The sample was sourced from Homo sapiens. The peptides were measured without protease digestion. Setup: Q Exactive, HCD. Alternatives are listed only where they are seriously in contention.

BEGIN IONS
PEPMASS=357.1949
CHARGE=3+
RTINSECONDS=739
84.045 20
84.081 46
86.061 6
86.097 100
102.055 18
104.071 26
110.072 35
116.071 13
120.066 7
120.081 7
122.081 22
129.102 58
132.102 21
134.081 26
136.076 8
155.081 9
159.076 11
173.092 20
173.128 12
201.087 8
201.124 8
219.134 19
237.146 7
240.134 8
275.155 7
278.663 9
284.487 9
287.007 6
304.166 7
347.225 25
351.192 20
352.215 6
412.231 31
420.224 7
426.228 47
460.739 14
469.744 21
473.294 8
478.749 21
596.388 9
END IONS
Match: AERKASAHSI (highly likely)
Modified residues: none; Monoisotopic mass: 1068.5676 Da; Mass error: -4.4 ppm; Share of listed intensity explained: 55%; Bonds covered: 4 of 9; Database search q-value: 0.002; Protein match: Kinesin-like protein KIF11 (KIF11, P52732); Residues whose order the peaks leave open: A1-E2, R3-A5, S6-H8
Peak identities: y1 132.102; y2 219.134; b2 201.087; b5++ 278.663; b8++ 426.228; b9++ 469.744; y2-H2O 201.124; b9-H2O++ 460.739; a2 173.092; parent-H2O+++ 351.192; int AS 159.076; immonium E-H2O 84.045; immonium K-NH3 84.081; immonium L/I 86.097; immonium E 102.055; immonium H 110.072